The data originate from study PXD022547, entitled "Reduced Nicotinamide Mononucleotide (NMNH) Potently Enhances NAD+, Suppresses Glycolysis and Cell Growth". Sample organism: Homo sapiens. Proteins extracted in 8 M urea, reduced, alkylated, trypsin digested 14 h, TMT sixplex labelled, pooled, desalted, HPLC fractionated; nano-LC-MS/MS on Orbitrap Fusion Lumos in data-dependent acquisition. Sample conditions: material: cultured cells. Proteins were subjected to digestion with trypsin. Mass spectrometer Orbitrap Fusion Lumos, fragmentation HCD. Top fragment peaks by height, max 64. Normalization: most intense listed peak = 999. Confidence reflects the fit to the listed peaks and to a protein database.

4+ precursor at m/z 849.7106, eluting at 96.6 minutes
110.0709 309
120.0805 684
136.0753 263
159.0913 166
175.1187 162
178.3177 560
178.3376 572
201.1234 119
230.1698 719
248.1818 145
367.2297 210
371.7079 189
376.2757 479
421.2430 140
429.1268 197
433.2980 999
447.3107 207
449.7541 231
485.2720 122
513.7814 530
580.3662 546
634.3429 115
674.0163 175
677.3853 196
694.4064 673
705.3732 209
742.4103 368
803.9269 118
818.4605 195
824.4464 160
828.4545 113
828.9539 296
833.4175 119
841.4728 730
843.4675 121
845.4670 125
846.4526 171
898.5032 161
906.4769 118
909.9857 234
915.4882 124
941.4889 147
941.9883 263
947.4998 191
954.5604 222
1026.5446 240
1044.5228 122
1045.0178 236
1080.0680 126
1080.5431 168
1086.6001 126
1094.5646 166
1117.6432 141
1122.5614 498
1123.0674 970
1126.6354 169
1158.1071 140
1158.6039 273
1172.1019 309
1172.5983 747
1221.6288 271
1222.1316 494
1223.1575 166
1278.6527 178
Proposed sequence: [TMT6plex]-HFIDVGAGVIDEDYRGNVGVVLFNFGK[TMT6plex] - secure, 99%
Modified residues: a TMT 6/10/11-plex tag on the N-terminus and a TMT 6/10/11-plex tag on K27
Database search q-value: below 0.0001
Protein: Deoxyuridine 5'-triphosphate nucleotidohydrolase, mitochondrial (DUT, P33316)
Residues: 180-206
Organism: Homo sapiens
Order not shown by the fragments: F2-D4, V9-N17, V18-G19, L22-F23
Identified fragments: 376.28 y1, 433.30 y2, 580.37 y3, 694.41 y4, 954.56 y6, 367.23 b1, 742.41 b4, 371.71 b4^2, 841.47 b5, 421.24 b5^2, 898.50 b6, 449.75 b6^2, 485.27 b7^2, 513.78 b8^2, 1044.52 b17^2, 1122.56 b19^2, 1172.10 b20^2, 1221.63 b21^2, 824.45 y5-NH3, 110.07 immonium H, 120.08 immonium F, 136.08 immonium Y, 230.17 intact tag, 1045.02 b17^2 13C, 1123.07 b19^2 13C, 1172.60 b20^2 13C, 1222.13 b21^2 13C